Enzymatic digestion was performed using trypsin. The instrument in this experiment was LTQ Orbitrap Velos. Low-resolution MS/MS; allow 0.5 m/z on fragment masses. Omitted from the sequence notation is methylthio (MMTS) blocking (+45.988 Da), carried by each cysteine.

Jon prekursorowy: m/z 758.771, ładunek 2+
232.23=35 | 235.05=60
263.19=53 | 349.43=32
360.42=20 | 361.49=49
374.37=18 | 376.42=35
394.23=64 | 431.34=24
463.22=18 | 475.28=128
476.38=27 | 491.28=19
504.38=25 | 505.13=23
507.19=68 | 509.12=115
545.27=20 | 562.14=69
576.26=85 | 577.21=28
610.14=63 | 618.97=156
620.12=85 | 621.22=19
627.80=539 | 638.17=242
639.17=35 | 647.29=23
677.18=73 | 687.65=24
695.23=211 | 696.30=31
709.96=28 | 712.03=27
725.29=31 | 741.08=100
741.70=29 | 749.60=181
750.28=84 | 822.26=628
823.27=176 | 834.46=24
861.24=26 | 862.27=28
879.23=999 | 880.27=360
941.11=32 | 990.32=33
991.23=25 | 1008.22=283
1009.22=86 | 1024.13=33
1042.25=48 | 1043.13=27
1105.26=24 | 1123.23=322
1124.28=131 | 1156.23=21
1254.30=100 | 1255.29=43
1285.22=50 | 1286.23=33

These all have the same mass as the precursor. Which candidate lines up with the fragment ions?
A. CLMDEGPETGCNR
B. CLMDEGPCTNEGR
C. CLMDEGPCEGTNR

B. Series b and y, matched ions: 14 for A, 22 for B and 16 for C.

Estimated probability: 99%
Fragment assignments: y2 (232.23), y4 (475.28), y5 (576.26), y6 (725.29), y7 (822.26), y8 (879.23), y9 (1008.22), y10 (1123.23), y10^2 (562.14), y11 (1254.30), y11^2 (627.80), b2 (263.19), b3 (394.23), b4 (509.12), b5 (638.17), b6 (695.23), b8 (941.11), b9 (1042.25), b10 (1156.23), b11 (1285.22), y8-18 (861.24), y8-17 (862.27), y9-18 (990.32), y10-18 (1105.26), y11-18^2 (618.97), b6-18 (677.18), b9-18 (1024.13), a2 (235.05), a5 (610.14), p-18^2 (749.60), y4+i (476.38), y5+i (577.21), b5+i (639.17), b6+i (696.30), y7+i (823.27), y8+i (880.27), y9-18+i (991.23), y9+i (1009.22), b9+i (1043.13), y10+i (1124.28), y11+i (1255.29), b11+i (1286.23)